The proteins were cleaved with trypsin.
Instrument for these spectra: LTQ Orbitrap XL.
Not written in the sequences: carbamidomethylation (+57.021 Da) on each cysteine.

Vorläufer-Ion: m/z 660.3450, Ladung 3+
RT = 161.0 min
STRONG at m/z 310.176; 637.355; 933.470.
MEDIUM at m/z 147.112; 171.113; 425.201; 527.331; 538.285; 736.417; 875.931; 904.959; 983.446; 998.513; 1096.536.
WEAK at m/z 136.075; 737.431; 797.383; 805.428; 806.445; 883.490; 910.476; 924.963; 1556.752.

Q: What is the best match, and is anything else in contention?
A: {"IGSLRPGNDADFVVLDYK": "99%"}

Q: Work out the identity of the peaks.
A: 136.08 imm(Y) | 147.11 y1 | 171.11 b2 | 310.18 y2 | 425.20 y3 | 527.33 b5 | 538.29 y4 | 637.36 y5 | 736.42 y6 | 883.49 y7 | 904.96 y16++ | 910.48 b9 | 924.96 y17-NH3++ | 933.47 y17++ | 998.51 y8 | 1096.54 b11